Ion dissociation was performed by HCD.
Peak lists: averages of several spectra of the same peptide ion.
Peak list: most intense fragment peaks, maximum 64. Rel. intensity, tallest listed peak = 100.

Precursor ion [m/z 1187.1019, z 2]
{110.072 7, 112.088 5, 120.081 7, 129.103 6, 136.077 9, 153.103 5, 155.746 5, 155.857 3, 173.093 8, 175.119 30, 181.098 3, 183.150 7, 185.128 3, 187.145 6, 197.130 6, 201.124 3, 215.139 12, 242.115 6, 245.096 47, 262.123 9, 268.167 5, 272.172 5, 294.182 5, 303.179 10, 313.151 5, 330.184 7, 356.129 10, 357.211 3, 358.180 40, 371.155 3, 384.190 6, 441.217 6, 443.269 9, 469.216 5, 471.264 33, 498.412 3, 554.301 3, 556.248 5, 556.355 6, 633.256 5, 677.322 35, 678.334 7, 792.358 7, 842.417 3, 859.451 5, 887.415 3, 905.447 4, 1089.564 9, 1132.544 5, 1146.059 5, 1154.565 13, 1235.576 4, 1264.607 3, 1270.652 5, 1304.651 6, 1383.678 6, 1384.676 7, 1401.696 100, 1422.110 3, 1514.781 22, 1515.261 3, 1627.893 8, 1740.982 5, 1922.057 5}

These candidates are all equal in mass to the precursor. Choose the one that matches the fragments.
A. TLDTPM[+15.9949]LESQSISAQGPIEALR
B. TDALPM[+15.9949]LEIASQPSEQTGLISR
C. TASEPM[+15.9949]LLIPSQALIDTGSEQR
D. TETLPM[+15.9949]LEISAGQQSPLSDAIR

Candidate C. Count the b and y ions that match: 3 for A, 3 for B, 14 for C and 1 for D.

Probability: 99%
Peak identities:
112.088 → R-NH3 immonium
173.093 → b2
175.119 → y1
185.128 → internal-AL
242.115 → b3-H2O
245.096 → internal-PM[+15.9949]
303.179 → y2
313.151 → internal-PSQ
358.180 → internal-PM[+15.9949]L
371.155 → b4-H2O
384.190 → internal-PSQA
471.264 → internal-PM[+15.9949]LL
633.256 → b6
677.322 → y6
678.334 → y6+i
792.358 → y7
859.451 → b8
887.415 → y8-H2O
905.447 → y8
1089.564 → y10
1304.651 → y12
1383.678 → y13-H2O
1384.676 → y13-NH3
1401.696 → y13
1514.781 → y14
1627.893 → y15
1740.982 → y16